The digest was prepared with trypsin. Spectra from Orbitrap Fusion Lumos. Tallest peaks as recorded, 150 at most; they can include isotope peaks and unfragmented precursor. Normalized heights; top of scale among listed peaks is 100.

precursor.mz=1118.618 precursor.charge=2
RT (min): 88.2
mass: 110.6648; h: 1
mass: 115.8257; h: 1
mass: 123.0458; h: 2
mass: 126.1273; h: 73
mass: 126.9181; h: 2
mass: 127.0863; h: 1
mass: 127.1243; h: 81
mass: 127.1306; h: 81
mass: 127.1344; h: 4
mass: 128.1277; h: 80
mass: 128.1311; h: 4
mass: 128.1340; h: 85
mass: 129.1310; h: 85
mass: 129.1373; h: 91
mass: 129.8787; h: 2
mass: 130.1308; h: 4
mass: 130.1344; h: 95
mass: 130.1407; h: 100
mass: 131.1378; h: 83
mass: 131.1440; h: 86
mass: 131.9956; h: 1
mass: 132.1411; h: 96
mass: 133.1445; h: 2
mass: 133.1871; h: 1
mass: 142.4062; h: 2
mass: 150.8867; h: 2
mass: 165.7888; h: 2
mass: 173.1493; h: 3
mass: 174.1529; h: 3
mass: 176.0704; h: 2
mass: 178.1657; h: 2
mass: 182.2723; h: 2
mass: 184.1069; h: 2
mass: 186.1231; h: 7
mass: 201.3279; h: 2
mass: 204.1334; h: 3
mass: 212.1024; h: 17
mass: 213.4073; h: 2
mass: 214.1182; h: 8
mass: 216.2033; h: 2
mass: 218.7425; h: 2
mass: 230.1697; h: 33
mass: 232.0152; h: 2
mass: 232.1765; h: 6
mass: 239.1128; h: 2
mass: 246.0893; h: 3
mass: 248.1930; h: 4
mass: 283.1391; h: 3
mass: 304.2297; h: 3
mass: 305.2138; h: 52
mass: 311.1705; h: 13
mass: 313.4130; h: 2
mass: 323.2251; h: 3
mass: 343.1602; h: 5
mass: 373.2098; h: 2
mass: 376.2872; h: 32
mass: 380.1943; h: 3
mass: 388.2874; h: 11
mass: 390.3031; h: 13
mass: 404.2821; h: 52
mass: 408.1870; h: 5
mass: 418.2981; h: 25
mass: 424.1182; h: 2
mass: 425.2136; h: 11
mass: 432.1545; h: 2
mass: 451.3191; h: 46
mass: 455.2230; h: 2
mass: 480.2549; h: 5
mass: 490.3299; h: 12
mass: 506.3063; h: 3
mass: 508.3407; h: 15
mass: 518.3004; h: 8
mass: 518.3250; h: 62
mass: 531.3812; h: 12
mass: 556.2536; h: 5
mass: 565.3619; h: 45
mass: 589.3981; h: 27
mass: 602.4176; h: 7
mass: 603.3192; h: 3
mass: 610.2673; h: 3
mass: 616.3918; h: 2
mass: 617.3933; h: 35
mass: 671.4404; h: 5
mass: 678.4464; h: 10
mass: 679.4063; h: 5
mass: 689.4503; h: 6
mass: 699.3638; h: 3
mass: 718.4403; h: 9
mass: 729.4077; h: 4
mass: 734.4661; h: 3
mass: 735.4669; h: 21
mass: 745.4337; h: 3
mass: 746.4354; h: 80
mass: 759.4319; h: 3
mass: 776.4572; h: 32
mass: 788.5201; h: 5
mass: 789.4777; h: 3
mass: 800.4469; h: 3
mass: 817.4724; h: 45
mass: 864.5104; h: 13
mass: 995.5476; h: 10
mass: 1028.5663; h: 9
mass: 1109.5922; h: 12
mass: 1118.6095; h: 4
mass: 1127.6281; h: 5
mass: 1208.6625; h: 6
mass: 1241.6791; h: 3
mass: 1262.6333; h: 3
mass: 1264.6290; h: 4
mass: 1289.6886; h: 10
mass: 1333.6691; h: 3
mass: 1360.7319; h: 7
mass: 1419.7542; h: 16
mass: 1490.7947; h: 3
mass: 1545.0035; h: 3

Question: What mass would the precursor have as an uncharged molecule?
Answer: 2235.221 Da = 2 × (m/z − 1.00728).

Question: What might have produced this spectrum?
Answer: (+304.21)-VNVEAPNVNMEGLGGK(+304.21)
Confidence in the match: 0.99
Next best: none close

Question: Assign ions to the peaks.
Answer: 126.1273 reporter ion; 127.1243 reporter ion; 127.1306 reporter ion; 127.1344 reporter ion; 128.1277 reporter ion; 128.1311 reporter ion; 128.1340 reporter ion; 129.1310 reporter ion; 129.1373 reporter ion; 130.1308 reporter ion; 130.1344 reporter ion; 130.1407 reporter ion; 131.1378 reporter ion; 131.1440 reporter ion; 132.1411 reporter ion; 133.1445 reporter ion; 184.1069 internal-PN-CO; 186.1231 internal-NV-CO; 212.1024 internal-PN; 214.1182 internal-NV; 246.0893 internal-NM; 283.1391 internal-APN; 305.2138 cleaved tag; 311.1705 internal-PNV; 343.1602 internal-NVE; 376.2872 a1; 404.2821 b1; 425.2136 internal-PNVN; 432.1545 internal-NMEG; 451.3191 y1; 490.3299 a2; 508.3407 y2; 518.3250 b2; 556.2536 internal-PNVNM; 565.3619 y3; 589.3981 a3; 617.3933 b3; 678.4464 y4; 718.4403 y5-NH3; 729.4077 b4-NH3; 735.4669 y5; 746.4354 b4; 789.4777 a5; 800.4469 b5-NH3; 817.4724 b5; 864.5104 y6; 995.5476 y7; 1028.5663 b7; 1109.5922 y8; 1118.6095 parent^2; 1127.6281 b8; 1208.6625 y9; 1241.6791 b9; 1419.7542 y11; 1490.7947 y12

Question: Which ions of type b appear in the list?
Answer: b1, b2, b3, b4, b5, b7, b8 and b9.

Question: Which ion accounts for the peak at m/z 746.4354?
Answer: What appears at m/z 746.4354 is b4, namely the first 4 residues (VNVE), charge 1+.

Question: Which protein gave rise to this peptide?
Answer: AHNAK nucleoprotein (Ahnak, E9Q616), residues 665 to 680.

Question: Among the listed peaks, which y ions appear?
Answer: y1, y2, y3, y4, y5, y6, y7, y8, y9, y11 and y12.